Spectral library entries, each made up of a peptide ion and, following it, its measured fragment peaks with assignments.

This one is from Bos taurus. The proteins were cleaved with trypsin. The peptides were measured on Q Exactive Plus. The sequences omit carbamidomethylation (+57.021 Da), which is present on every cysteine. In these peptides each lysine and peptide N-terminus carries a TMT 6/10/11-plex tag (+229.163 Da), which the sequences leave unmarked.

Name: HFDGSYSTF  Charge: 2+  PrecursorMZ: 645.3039
102.055 14
107.049 4
110.071 50 Imm-H
116.071 8
119.049 4
120.081 59 Imm-F
133.043 13
136.075 100 Imm-Y
143.081 6
161.092 11 internal-ST-CO
166.086 35 y1
171.076 8 internal-ST-H2O
173.149 5
175.118 6
176.159 5
188.159 6
189.086 9 internal-ST
202.070 4
204.079 4
221.128 5
223.107 5
230.170 61 tag ion
233.091 7
243.114 4
248.180 17
249.123 4 y2-H2O
267.133 17 y2
272.138 4
310.114 9
315.165 20
318.144 10
339.233 8 a1
343.676 20 b4^2+
364.189 7
367.228 39 b1
373.194 11
376.275 22
377.686 5
378.187 24 b5-H2O^2+
387.192 13 b5^2+
445.721 4
447.313 11
451.785 7
458.197 4
503.231 8 b7-H2O^2+
509.296 8
514.297 8 b2
524.822 4
550.337 4
560.396 6
602.332 5
604.348 4
629.324 28 b3
682.343 7
686.344 14 b4
687.183 4
745.380 16 a5
755.366 22 b5-H2O
773.377 33 b5
859.232 18
908.451 10
936.446 6 b6
972.315 7
1005.459 6 b7-H2O
Estimated confidence: 0.99

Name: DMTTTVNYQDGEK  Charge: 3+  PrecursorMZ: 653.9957
101.071 9 Imm-Q
110.071 11
119.049 7
120.081 5
133.043 5
136.075 100 Imm-Y
158.093 5
167.082 5
173.128 8 internal-TV-CO
173.150 5
175.119 26
176.159 9
181.096 8
188.159 8
201.124 6 internal-TV
214.118 7 internal-VN
227.067 5
229.168 6
230.170 92 tag ion
233.091 7
248.181 14
250.118 17 internal-NY-CO
255.146 5
278.113 7 internal-NY
292.129 7 internal-YQ
345.198 14 b1
372.182 18
376.275 70 y1
381.188 9
393.234 12
394.212 5 y5-H2O^2+
463.306 11
476.236 20 b2
487.311 7 y2-H2O
505.319 14 y2
506.317 16
550.340 31
562.339 62 y3
577.284 19 b3
578.281 7
622.868 9
634.319 5
645.858 13
659.357 5 y4-H2O
660.321 18 b4-H2O
663.428 5
677.365 51 y4
678.335 27 b4
714.417 5
717.347 6
735.349 12
751.383 7 a5
761.368 45 b5-H2O
779.379 42 b5
787.419 5 y5-H2O
788.400 17 y5-NH3
805.422 15 y5
850.448 7 a6
860.439 9 b6-H2O
878.447 16 b6
968.492 5 y6
992.490 28 b7
1150.625 7
1151.621 8
Estimated confidence: 0.99

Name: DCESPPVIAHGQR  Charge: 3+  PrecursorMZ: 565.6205
102.055 24 Imm-E
110.071 77 Imm-H
112.087 7 Imm-R-NH3
116.016 7
116.071 4
157.097 4
158.092 6 y1-NH3
169.133 20 internal-PV-CO
175.119 29 y1
181.108 7 internal-AH-CO
186.087 10 internal-GQ
192.076 4
195.088 9 internal-HG
197.128 16 internal-PV
199.071 10
209.103 19 internal-AH
230.114 7
230.170 30 tag ion
248.180 9
249.132 23 y4^2+
266.125 6 internal-AHG
266.185 7
273.212 5
284.650 8 y5^2+
294.180 8 internal-PPV
303.177 4 y2
310.211 5 internal-PVI
317.637 5
322.189 7 internal-IAH
323.147 6 internal-HGQ
340.171 5
341.192 5 y6^2+
345.196 22 b1
347.155 4
352.149 24
360.198 34 y3
361.153 16
362.223 7
376.274 4
400.675 6
409.679 8
414.217 8
437.225 5
439.253 11 y8^2+
477.231 13 a2
480.228 11 y4-NH3
487.779 12 y9^2+
497.257 35 y4
505.227 43 b2
551.268 7 y5-NH3
568.294 51 y5
606.273 24 a3
634.270 67 b3
664.350 4 y6-NH3
681.378 52 y6
693.306 32 a4
703.290 69 b4-H2O
721.301 100 b4
780.446 22 y7
860.470 5 y8-NH3
877.499 54 y8
974.555 10 y9
986.474 8 a7
1014.479 13 b7
Estimated confidence: 0.99

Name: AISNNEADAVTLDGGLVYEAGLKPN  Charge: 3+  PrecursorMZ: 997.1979
102.055 8 Imm-E
120.081 5
136.075 16 Imm-Y
187.143 8 internal-TL-CO
201.123 6 internal-IS
213.087 6 y2-NH3
215.139 6 internal-TL
229.167 5
230.080 5
230.113 31 y2
230.170 100 tag ion
248.180 6
254.150 8
288.202 5
293.112 5 internal-YE
301.208 10 b1
313.243 14
330.165 6 internal-TLD
343.161 7 internal-LDGG
365.208 6
376.275 5
386.257 6
414.291 22 b2
421.216 7
426.195 7
429.729 28
444.209 5
455.317 10 internal-KP
465.249 12
501.320 8 b3
513.756 8
514.248 14
522.761 22
528.369 21 internal-GLK
549.771 6
558.279 25
571.414 5
587.371 13 y3
599.406 14 internal-AGLK
607.814 14
615.366 13 b4
649.332 18
658.336 18
700.454 8 y4
705.875 11
728.450 12
729.408 17 b5
757.477 16 y5
828.512 12 y6
858.452 19 b6
863.522 5
891.512 23
929.487 14 b7
930.476 5
957.556 6 y7
990.581 10
1044.514 37 b8
1115.550 34 b9
1120.617 15 y8
1214.621 32 b10
1219.686 6 y9
1297.651 8 b11-H2O
1315.672 8 b11
1543.778 5 b13
Estimated confidence: 0.99

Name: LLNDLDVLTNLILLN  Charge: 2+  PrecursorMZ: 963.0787
101.071 4
110.071 3
120.081 11
133.060 11 y1
136.075 11
138.055 6
169.097 3
183.113 4
197.128 18 internal-LT-H2O
198.087 3 internal-TN-H2O
199.180 24 internal-LI-CO
200.139 7
204.087 4
213.160 3 internal-VL
215.139 7 internal-LT
216.098 16 internal-TN
227.175 20 internal-LI
228.134 7 y2-H2O
229.117 7 y2-NH3
230.169 17 tag ion
246.144 9 y2
252.133 4
284.160 3
296.195 10
300.118 5
311.172 6 internal-LTN-H2O
329.181 18 internal-LTN
338.241 3
341.218 3 y3-H2O
343.252 10 b1
366.235 9
376.274 9
399.748 8
442.266 5 internal-LTNL
448.755 4
456.338 11 b2
457.262 15
506.797 27
529.300 6
563.340 11
570.381 5 b3
571.361 4
592.476 3
604.856 22
613.864 12
661.875 5
662.373 6
685.407 26 b4
686.399 7
718.422 3
727.425 28
772.440 7
798.491 11 b5
885.518 6 a6
913.517 100 b6
1012.587 64 b7
1032.595 10
1101.516 4
1125.670 21 b8
1126.657 10
1208.699 7 b9-H2O
1226.704 5
1340.768 11 b10
1453.819 7
Estimated confidence: 0.99